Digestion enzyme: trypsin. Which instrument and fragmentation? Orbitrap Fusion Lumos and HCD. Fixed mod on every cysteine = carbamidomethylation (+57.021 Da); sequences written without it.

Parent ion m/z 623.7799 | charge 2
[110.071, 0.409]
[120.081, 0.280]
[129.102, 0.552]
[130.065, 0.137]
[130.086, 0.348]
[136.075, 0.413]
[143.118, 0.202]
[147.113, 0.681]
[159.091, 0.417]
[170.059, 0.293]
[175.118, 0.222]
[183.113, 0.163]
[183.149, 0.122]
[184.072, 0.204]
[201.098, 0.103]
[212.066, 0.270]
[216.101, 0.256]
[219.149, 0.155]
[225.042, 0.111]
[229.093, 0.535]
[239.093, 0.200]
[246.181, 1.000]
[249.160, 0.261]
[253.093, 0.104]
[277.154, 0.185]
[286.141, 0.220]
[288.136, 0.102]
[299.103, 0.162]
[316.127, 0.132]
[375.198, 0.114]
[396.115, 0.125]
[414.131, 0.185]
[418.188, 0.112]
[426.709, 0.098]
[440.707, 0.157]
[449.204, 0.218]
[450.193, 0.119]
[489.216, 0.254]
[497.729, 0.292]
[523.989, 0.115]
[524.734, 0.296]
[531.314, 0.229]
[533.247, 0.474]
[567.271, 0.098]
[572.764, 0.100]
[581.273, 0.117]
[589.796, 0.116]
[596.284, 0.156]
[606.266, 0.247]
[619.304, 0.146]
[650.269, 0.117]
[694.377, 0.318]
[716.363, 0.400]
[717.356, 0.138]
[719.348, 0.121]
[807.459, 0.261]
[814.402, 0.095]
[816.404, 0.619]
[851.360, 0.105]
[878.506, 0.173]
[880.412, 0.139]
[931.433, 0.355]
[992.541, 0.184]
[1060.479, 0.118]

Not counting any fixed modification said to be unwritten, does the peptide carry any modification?
No reportable modification.

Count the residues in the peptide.
It contains 11 residues.

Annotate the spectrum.
| m/z | ion |
|---|---|
| 147.113 | y1 |
| 816.404 | y8 |
| 129.102 | y1-18 |
| 229.093 | int. NGG |
| 159.091 | immonium W |
| 931.433 | y9 |
| 130.086 | y1-17 |
| 606.266 | y6 |
| 316.127 | b2 |
| 719.348 | y7 |
| 1060.479 | y10 |
| 375.198 | y4 |
| 288.136 | a2 |

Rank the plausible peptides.
WEDPICANGGK - 99%

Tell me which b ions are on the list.
b2.

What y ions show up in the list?
y1, y4, y6, y7, y8, y9 and y10.